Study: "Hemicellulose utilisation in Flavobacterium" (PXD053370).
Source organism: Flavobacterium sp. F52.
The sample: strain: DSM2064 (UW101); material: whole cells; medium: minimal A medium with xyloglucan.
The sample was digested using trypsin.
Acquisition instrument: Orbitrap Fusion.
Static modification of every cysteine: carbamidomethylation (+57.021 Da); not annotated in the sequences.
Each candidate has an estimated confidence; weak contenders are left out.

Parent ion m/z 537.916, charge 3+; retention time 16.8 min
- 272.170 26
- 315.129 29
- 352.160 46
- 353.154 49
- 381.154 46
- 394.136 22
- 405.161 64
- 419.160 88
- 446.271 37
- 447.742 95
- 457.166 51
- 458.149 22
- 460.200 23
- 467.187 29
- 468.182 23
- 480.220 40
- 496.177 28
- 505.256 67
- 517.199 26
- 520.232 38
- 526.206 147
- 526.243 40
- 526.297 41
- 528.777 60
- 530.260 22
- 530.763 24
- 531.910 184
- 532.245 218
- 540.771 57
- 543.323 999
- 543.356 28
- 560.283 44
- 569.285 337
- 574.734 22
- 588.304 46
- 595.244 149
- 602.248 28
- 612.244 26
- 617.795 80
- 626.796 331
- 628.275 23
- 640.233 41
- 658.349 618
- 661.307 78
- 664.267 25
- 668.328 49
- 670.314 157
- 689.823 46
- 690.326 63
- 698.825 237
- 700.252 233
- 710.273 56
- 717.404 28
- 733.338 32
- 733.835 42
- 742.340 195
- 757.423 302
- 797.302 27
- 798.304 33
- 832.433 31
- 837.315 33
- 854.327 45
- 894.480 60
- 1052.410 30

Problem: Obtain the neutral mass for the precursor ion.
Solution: M = (m/z − 1.00728) × 3 = 1610.726 Da.

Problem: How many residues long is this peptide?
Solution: It contains 16 residues.

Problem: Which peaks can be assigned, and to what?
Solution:
  446.27 y4
  543.32 y5
  658.35 y6
  757.42 y7
  894.48 y8
  447.74 y8++
  505.26 y9++
  540.77 y10++
  569.29 y11++
  626.80 y12++
  670.31 y13++
  698.83 y14++
  742.34 y15++
  526.30 y5-NH3
  560.28 y11-H2O++
  617.80 y12-H2O++
  661.31 y13-H2O++
  689.82 y14-H2O++
  733.34 y15-H2O++
  457.17 b5-H2O
  458.15 b5-NH3
  700.25 b8-H2O
  837.32 b9-H2O
  419.16 b9-H2O++
  526.21 b11-H2O++
  574.73 b12-H2O++
  531.91 prec-H2O+++
  532.25 prec-NH3+++
  352.16 internal-DHV
  467.19 internal-DHVD
  690.33 y14-H2O++ isotope
  733.84 y15-H2O++ isotope

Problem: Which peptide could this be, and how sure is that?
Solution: QSGSDGADHVDPASLR
Est. probability: 0.99
Alternatives: n/a

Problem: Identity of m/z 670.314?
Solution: At m/z 670.314: y13++, corresponding to the last 13 residues (SDGADHVDPASLR), charge 2+.

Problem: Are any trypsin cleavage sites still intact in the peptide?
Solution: The peptide contains none.

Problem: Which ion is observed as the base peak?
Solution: The m/z 543.323 peak is y5, meaning the last 5 residues (PASLR), charge 1+.